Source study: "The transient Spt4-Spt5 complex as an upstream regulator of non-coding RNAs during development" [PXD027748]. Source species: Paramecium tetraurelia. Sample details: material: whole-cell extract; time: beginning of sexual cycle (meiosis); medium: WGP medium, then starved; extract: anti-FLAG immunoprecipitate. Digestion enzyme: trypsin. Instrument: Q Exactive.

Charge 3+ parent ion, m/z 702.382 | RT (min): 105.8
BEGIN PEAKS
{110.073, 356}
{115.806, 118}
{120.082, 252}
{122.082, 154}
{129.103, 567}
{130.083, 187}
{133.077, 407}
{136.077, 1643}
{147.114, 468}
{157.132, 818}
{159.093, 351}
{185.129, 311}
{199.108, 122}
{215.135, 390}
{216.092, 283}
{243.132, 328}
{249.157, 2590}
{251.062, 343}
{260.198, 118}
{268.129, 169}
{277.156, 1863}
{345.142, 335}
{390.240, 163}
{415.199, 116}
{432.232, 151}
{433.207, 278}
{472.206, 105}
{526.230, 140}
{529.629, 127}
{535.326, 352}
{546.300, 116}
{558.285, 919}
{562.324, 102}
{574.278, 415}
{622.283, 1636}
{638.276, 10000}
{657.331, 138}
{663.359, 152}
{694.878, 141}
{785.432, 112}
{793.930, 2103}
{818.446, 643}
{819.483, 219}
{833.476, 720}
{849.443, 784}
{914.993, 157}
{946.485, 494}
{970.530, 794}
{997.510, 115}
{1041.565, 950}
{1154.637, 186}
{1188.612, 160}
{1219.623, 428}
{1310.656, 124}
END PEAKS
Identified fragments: 147.114 is y1; 260.198 is y2; 562.324 is y5; 663.359 is y6; 833.476 is y8; 970.530 is y9; 1041.565 is y10; 1154.637 is y11; 694.878 is y13^2+; 793.930 is y15^2+; 914.993 is y17^2+; 277.156 is b2; 390.240 is b3; 129.103 is y1-H2O; 785.432 is y15-NH3^2+; 849.443 is y16-H2O^2+; 249.157 is a2; 433.207 is PTSF internal; 110.073 is imm. H; 120.082 is imm. F; 136.077 is imm. Y
Best match: IYIEPTSFIAHGLTSNTLK
Estimated confidence: very high, 99%
Molecular formula: C97H153N23O29; Monoisotopic mass: 2104.1205 Da; Share of listed intensity explained: 41%; Bond coverage: 12 of 18; Source protein: AMP-dependent synthetase/ligase domain-containing protein (GSPATT00009128001, A0CPL9); Species: Paramecium tetraurelia